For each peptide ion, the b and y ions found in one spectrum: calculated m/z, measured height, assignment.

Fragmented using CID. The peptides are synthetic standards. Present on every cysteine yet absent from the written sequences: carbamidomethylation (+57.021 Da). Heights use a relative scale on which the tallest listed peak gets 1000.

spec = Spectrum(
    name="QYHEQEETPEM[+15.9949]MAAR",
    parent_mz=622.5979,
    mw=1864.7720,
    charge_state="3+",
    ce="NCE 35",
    peakList={411.186: (1000, "y7++"), 821.364: (474, "y7+"), 523.215: (355, "b8++"), 1045.422: (250, "b8+"), 461.710: (211, "y8++"), 595.269: (132, "y5+"), 590.752: (92, "y10++"), 472.691: (79, "b7++"), 558.231: (79, "b4+"), 944.374: (79, "b7+"), 810.819: (66, "b13++"), 846.337: (66, "b14++"), 922.412: (66, "y8+"), 724.312: (53, "y6+"), 448.234: (39, "y4+"), 775.300: (39, "b12++"), 246.156: (26, "y2+"), 408.170: (26, "b6++"), 526.231: (26, "y9++"), 571.741: (26, "b9++"), 654.782: (26, "y11++"), 709.780: (26, "b11++"), 787.832: (26, "y13++"), 815.332: (26, "b6+"), 317.193: (13, "y3+"), 686.289: (13, "b5+")}
)

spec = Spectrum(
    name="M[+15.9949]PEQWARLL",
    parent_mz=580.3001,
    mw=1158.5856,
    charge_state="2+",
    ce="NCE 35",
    peakList={514.753: (1000, "b8++"), 458.211: (606, "b7++"), 472.324: (591, "y4+"), 658.404: (470, "y5+"), 786.462: (439, "y6+"), 401.287: (409, "y3+"), 915.414: (394, "b7+"), 245.095: (227, "b2+"), 506.782: (167, "y8++"), 502.197: (151, "b4+"), 374.138: (136, "b3+"), 759.313: (121, "b6+"), 688.276: (91, "b5+"), 1012.557: (91, "y8+"), 1028.498: (30, "b8+")}
)

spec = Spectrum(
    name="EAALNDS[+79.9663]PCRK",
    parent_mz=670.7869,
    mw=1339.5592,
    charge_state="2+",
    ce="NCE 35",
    peakList={560.297: (1000, "y4+"), 727.296: (760, "y5+"), 606.266: (500, "y10++"), 535.228: (460, "y8++"), 570.747: (370, "y9++"), 956.366: (230, "y7+"), 842.323: (210, "y6+"), 1194.461: (170, "b10+"), 478.686: (130, "y7++"), 272.124: (90, "b3+"), 303.214: (80, "y2+"), 385.208: (80, "b4+"), 499.251: (70, "b5+"), 463.245: (60, "y3+"), 421.665: (50, "y6++"), 597.734: (50, "b10++"), 781.276: (50, "b7+"), 1069.450: (30, "y8+"), 201.087: (20, "b2+"), 1038.360: (20, "b9+"), 1140.487: (20, "y9+"), 364.151: (10, "y5++")}
)

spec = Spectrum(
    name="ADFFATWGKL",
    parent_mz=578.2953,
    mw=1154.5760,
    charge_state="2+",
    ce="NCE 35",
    peakList={512.748: (1000, "b9++"), 503.298: (810, "y4+"), 1024.489: (790, "b9+"), 552.245: (710, "b5+"), 675.382: (660, "y6+"), 604.345: (580, "y5+"), 822.451: (550, "y7+"), 653.293: (540, "b6+"), 485.263: (410, "y8++"), 839.372: (410, "b7+"), 969.519: (350, "y8+"), 481.208: (340, "b4+"), 317.218: (300, "y3+"), 896.394: (290, "b8+"), 334.140: (270, "b3+"), 260.197: (210, "y2+"), 542.777: (130, "y9++"), 187.071: (70, "b2+"), 411.729: (30, "y7++"), 1084.546: (20, "y9+")}
)

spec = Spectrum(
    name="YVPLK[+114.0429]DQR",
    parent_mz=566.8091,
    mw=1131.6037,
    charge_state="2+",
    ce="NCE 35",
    peakList={435.743: (1000, "y6++"), 870.479: (170, "y6+"), 303.178: (120, "y2+"), 263.139: (40, "b2+"), 830.441: (30, "b6+"), 660.342: (20, "y4+"), 358.211: (10, "b5++"), 418.204: (10, "y3+")}
)

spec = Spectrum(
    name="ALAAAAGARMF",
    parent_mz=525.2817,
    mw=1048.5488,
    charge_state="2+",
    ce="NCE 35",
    peakList={581.286: (1000, "y5+"), 469.277: (870, "b6+"), 753.437: (700, "b9+"), 377.222: (550, "b9++"), 652.324: (540, "y6+"), 884.477: (530, "b10+"), 297.127: (390, "y2+"), 723.361: (330, "y7+"), 398.240: (310, "b5+"), 442.742: (290, "b10++"), 453.228: (280, "y3+"), 597.336: (210, "b8+"), 327.203: (170, "b4+"), 433.221: (140, "y9++"), 865.435: (140, "y9+"), 794.398: (130, "y8+"), 166.086: (120, "y1+"), 256.166: (120, "b3+"), 489.763: (110, "y10++"), 185.128: (70, "b2+"), 326.665: (40, "y6++"), 397.703: (30, "y8++"), 362.184: (20, "y7++")}
)

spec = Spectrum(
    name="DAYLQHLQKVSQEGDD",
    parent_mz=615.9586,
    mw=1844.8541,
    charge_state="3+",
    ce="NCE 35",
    peakList={830.402: (1000, "y14++"), 749.295: (260, "y7+"), 856.916: (170, "b15++"), 692.329: (160, "y12++"), 770.891: (100, "b13++"), 799.402: (80, "b14++"), 350.135: (50, "b3+"), 598.825: (50, "b10++"), 628.299: (50, "y11++"), 706.370: (40, "b12++"), 463.219: (30, "b4+"), 549.291: (30, "b9++"), 559.770: (30, "y10++"), 642.341: (30, "b11++"), 865.921: (30, "y15++"), 969.479: (30, "b8+"), 187.071: (20, "b2+"), 249.072: (20, "y2+"), 435.136: (20, "y4+"), 485.243: (20, "b8++"), 563.194: (20, "y5+"), 591.277: (20, "b5+"), 650.226: (20, "y6+"), 728.336: (20, "b6+"), 841.420: (20, "b7+"), 306.093: (10, "y3+"), 877.390: (10, "y8+")}
)

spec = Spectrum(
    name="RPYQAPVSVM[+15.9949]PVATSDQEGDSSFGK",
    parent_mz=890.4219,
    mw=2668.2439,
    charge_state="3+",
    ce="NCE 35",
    peakList={762.844: (1000, "y15++"), 826.358: (944, "y8+"), 1145.577: (917, "b10+"), 858.425: (778, "b16++"), 1156.475: (778, "y11+"), 836.362: (694, "y16++"), 573.292: (667, "b10++"), 671.353: (667, "b12++"), 706.871: (667, "b13++"), 800.911: (611, "b15++"), 1257.523: (611, "y12+"), 1328.560: (611, "y13+"), 757.395: (556, "b14++"), 812.441: (472, "b7+"), 1069.443: (417, "y10+"), 697.315: (389, "y7+"), 998.542: (389, "b9+"), 1233.566: (361, "b23++"), 1524.681: (361, "y15+"), 664.784: (250, "y13++"), 525.267: (222, "y5+"), 899.473: (222, "b8+"), 1262.076: (222, "b24++"), 629.265: (194, "y12++"), 714.318: (194, "y14++"), 929.412: (194, "y18++"), 954.416: (194, "y9+"), 1073.000: (194, "b20++"), 578.741: (167, "y11++"), 616.320: (167, "b5+"), 922.454: (167, "b17++"), 986.975: (167, "b18++"), 1027.473: (167, "y20++"), 1062.991: (167, "y21++"), 1116.516: (167, "b21++"), 438.235: (139, "y4+"), 640.294: (139, "y6+"), 713.373: (139, "b6+"), 1160.031: (139, "b22++"), 1208.552: (139, "y23++"), 1257.079: (139, "y24++"), 1412.735: (139, "b13+"), 351.203: (111, "y3+"), 477.712: (111, "y9++"), 621.819: (111, "b11++"), 1341.698: (111, "b12+"), 406.724: (83, "b7++"), 413.682: (83, "y8++"), 450.240: (83, "b8++"), 499.775: (83, "b9++"), 545.283: (83, "b4+"), 1127.021: (83, "y22++"), 357.190: (56, "b6++"), 535.225: (56, "y10++"), 1015.486: (56, "b19++"), 1242.630: (56, "b11+"), 1513.783: (56, "b14+"), 1671.717: (56, "y16+"), 417.224: (28, "b3+"), 1427.629: (28, "y14+")}
)

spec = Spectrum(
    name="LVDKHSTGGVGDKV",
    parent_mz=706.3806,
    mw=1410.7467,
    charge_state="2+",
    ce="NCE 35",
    peakList={956.480: (1000, "y10+"), 647.841: (880, "b13++"), 819.421: (770, "y9+"), 600.304: (450, "y12++"), 542.791: (390, "y11++"), 1166.580: (380, "b12+"), 583.794: (300, "b12++"), 994.532: (280, "b10+"), 732.389: (170, "y8+"), 631.341: (160, "y7+"), 680.373: (160, "b6+"), 649.839: (140, "y13++"), 246.181: (130, "y2+"), 478.743: (130, "y10++"), 574.320: (130, "y6+"), 1199.601: (130, "y12+"), 418.230: (110, "y4+"), 456.282: (90, "b4+"), 781.420: (80, "b7+"), 328.187: (70, "b3+"), 1051.553: (70, "b11+"), 1084.575: (60, "y11+"), 517.298: (50, "y5+"), 593.341: (50, "b5+"), 838.442: (50, "b8+"), 895.463: (50, "b9+"), 361.208: (30, "y3+"), 419.725: (30, "b8++"), 213.160: (20, "b2+"), 448.235: (20, "b9++"), 497.769: (20, "b10++"), 526.280: (20, "b11++"), 316.174: (10, "y7++")}
)

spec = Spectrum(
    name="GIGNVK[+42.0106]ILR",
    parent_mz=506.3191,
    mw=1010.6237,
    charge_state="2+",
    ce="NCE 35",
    peakList={571.393: (1000, "y4+"), 841.525: (880, "y7+"), 421.266: (540, "y7++"), 288.203: (420, "y2+"), 401.287: (370, "y3+"), 441.246: (320, "b5+"), 837.519: (290, "b8+"), 670.461: (260, "y5+"), 175.119: (220, "y1+"), 724.435: (200, "b7+"), 611.351: (140, "b6+"), 171.113: (110, "b2+"), 784.504: (110, "y6+"), 342.177: (80, "b4+"), 392.756: (60, "y6++"), 335.734: (50, "y5++"), 228.134: (40, "b3+"), 477.808: (20, "y8++")}
)

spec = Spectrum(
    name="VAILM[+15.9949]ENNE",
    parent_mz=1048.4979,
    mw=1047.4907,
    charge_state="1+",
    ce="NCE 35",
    peakList={901.445: (1000, "b8+"), 765.308: (660, "y6+"), 878.392: (520, "y7+"), 787.402: (480, "b7+"), 652.224: (460, "y5+"), 673.359: (410, "b6+"), 544.316: (300, "b5+"), 505.189: (130, "y4+"), 949.430: (120, "y8+"), 397.281: (20, "b4+")}
)